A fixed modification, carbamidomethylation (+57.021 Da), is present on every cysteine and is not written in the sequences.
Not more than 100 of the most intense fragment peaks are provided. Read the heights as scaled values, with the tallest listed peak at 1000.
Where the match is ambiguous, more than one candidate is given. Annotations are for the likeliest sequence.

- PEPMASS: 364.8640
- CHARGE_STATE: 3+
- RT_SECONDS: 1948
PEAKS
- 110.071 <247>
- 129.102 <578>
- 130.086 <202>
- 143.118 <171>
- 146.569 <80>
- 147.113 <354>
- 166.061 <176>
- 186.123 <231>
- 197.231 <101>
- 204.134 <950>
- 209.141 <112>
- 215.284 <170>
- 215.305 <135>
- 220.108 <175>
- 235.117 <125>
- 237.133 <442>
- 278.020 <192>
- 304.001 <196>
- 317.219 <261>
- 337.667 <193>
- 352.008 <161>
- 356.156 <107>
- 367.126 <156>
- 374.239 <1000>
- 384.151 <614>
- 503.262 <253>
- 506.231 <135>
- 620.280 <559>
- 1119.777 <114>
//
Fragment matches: 147.113 y1, 204.134 y2, 317.219 y3, 374.239 y4, 237.133 b2, 506.231 b5, 620.280 b6, 129.102 y1-H2O, 130.086 y1-NH3, 186.123 y2-H2O, 209.141 a2, 235.117 HP internal, 384.151 PGDN internal, 110.071 imm. H
Proposed sequence: VHPGDNVGLGK - very strong
Mods: none; Formula: C47H77N15O15; Error: -2.0 ppm; Matched intensity: 71%; Measured neutral mass: 1091.570 Da; Order taken from the database: V1-H2, P3-D5

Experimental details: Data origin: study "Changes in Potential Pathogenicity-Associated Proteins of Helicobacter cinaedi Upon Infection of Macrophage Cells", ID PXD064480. Organism: Helicobacter cinaedi CCUG 18818 = ATCC BAA-847. Bacterial cells lysed in SDS/urea, reduced with DTT, alkylated with iodoacetamide, trypsin digested, StageTip desalted; nanoLC on 50 cm C18 column, Q Exactive HF-X DDA top-15 HCD; Mascot and X! Tandem search. Conditions of this sample: strain: ATCC BAA-847. Proteins were digested with trypsin.